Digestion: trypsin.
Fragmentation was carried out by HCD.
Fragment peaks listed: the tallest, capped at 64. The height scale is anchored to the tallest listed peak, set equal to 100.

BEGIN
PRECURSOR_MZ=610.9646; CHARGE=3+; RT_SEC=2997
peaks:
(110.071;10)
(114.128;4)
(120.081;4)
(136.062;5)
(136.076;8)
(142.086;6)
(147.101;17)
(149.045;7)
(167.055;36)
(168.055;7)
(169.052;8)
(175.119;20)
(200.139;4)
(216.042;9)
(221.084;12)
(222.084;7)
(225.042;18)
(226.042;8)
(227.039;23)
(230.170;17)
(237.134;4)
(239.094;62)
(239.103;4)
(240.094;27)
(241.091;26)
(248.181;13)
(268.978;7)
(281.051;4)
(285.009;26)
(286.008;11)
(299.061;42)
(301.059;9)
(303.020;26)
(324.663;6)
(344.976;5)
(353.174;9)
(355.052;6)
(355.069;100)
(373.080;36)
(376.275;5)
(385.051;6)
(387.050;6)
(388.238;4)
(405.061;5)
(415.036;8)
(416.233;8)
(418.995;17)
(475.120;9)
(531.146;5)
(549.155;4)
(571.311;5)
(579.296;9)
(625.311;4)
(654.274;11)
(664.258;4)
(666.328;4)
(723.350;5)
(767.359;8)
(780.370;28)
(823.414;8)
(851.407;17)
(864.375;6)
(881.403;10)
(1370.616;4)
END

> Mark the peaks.
175.119 y1
654.274 y4
767.359 y5
881.403 y6
416.233 b2
579.296 b3
666.328 b4
723.350 b5
780.370 b6
851.407 b7
864.375 y6-NH3
388.238 a2
823.414 a7
110.071 H immonium
136.076 Y immonium
216.042 Y(ph) immonium
230.170 whole tag

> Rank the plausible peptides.
(+229.16)-DAYSGGAVNLY(+79.97)HVR
Estimated probability: 99%